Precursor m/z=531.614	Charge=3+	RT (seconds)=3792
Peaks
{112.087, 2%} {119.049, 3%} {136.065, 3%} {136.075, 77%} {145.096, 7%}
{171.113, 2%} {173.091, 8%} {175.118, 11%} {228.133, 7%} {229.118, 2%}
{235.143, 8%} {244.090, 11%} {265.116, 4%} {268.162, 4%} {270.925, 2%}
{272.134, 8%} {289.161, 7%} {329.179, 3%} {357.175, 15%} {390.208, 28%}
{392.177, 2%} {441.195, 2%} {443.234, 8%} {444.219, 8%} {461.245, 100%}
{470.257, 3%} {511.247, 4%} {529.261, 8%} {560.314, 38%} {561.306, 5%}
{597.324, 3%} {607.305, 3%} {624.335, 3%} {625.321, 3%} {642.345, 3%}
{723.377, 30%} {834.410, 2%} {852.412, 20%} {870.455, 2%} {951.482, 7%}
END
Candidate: ATLNELVEYVATNR
Assignment confidence: 0.99
Modified residues: none
Intensity explained: 92%
Bond coverage: 10 of 13
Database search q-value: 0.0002
Measured neutral mass: 1591.820 Da
Peak assignments: 112.087 [immonium R-NH3], 136.075 [immonium Y], 145.096 [a2], 171.113 [VA internal], 173.091 [b2], 175.118 [y1], 228.133 [LN internal], 229.118 [VE internal], 244.090 [NE internal], 268.162 [b3-H2O], 272.134 [y2-NH3], 289.161 [y2], 329.179 [TLN internal], 357.175 [LNE internal], 390.208 [y3], 443.234 [y4-H2O], 444.219 [y4-NH3], 461.245 [y4], 470.257 [LNEL internal], 511.247 [b5-H2O], 529.261 [b5], 560.314 [y5], 624.335 [b6-H2O], 625.321 [b6-NH3], 642.345 [b6], 723.377 [y6], 834.410 [y7-H2O], 852.412 [y7], 870.455 [b8], 951.482 [y8]

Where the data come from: The sample material stems from Xenopus laevis. Digestion: trypsin. The mass spectrometer was Q Exactive Plus.